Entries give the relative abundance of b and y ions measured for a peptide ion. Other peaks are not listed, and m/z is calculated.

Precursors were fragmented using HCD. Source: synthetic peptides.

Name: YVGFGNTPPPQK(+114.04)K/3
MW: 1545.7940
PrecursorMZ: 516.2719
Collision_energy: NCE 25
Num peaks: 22
147.113 5 y1
263.139 35 b2
307.685 2 y4 2+
320.160 4 b3
356.211 11 y5 2+
389.251 4 y2
404.737 100 y6 2+
455.261 5 y7 2+
467.229 2 b4
517.309 3 y3
524.250 2 b5
540.793 5 y9 2+
614.362 47 y4
638.293 8 b6
642.838 70 y11 2+
692.373 10 y12 2+
711.415 70 y5
739.341 23 b7
808.468 82 y6
836.394 2 b8
909.515 5 y7
1080.580 2 y9

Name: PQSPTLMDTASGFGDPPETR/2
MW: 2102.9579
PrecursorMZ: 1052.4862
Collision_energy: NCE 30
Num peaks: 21
175.119 3 y1
226.119 12 b2
276.167 5 y2
313.151 12 b3
502.262 2 y4
511.251 1 b5
599.315 100 y5
624.335 3 b6
755.376 2 b7
771.363 1 y7
870.403 3 b8
896.415 2 y17 2+
975.453 3 y9
1062.485 4 y10
1133.522 3 y11
1234.570 4 y12
1349.597 5 y13
1480.637 4 y14
1505.658 7 b15
1791.822 2 y17
1878.854 1 y18

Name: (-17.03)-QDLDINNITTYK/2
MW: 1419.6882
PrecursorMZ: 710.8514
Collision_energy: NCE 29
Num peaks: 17
147.113 20 y1
227.066 2 b2
310.176 21 y2
340.150 25 b3
411.224 26 y3
455.177 72 b4
512.271 46 y4
541.280 3 y9 2+
568.261 10 b5
625.356 14 y5
682.304 3 b6
739.398 29 y6
796.347 10 b7
853.441 100 y7
909.431 15 b8
966.525 29 y8
1081.552 16 y9

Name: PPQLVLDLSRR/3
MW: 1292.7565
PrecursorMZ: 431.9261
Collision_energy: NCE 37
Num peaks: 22
175.119 70 y1
195.113 6 b2
209.630 3 y3 2+
266.172 100 y4 2+
323.171 9 b3
323.685 7 y5 2+
331.220 2 y2
380.227 17 y6 2+
418.252 6 y3
429.761 32 y7 2+
436.255 12 b4
486.303 64 y8 2+
531.336 25 y4
535.324 7 b5
550.333 53 y9 2+
598.859 62 y10 2+
646.363 10 y5
759.447 12 y6
763.435 4 b7
858.516 7 y7
971.600 5 y8
1099.658 2 y9

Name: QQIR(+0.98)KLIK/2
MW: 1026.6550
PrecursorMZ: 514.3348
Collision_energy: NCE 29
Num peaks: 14
147.113 100 y1
257.124 28 b2
260.197 46 y2
370.208 8 b3
373.281 25 y3
386.276 7 y6 2+
441.282 8 b7 2+
450.305 4 y7 2+
501.376 83 y4
658.461 34 y5
768.473 12 b6
771.545 50 y6
881.557 15 b7
899.604 4 y7

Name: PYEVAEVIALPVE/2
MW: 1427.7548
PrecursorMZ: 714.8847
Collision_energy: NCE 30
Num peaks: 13
148.060 9 y1
247.129 10 y2
261.123 4 b2
344.182 100 y3
390.166 15 b3
457.266 9 y4
489.234 15 b4
560.271 6 b5
689.314 22 b6
788.383 26 b7
901.467 13 b8
972.504 21 b9
1085.588 4 b10

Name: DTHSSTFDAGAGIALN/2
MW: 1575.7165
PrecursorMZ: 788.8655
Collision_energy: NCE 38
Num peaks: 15
133.061 88 y1
217.082 13 b2
246.145 31 y2
317.182 10 y3
354.141 24 b3
441.173 24 b4
510.207 36 b10 2+
545.725 9 b11 2+
629.253 12 b6
776.321 13 b7
891.348 38 b8
962.385 31 b9
1019.406 31 b10
1090.444 15 b11
1147.465 100 b12

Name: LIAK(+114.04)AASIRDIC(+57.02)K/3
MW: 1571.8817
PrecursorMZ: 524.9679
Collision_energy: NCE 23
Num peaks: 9
227.175 13 b2
298.213 2 b3
446.239 2 y7 2+
481.758 2 y8 2+
517.277 7 y9 2+
540.350 1 b4
638.346 9 y10 2+
673.864 100 y11 2+
730.406 10 y12 2+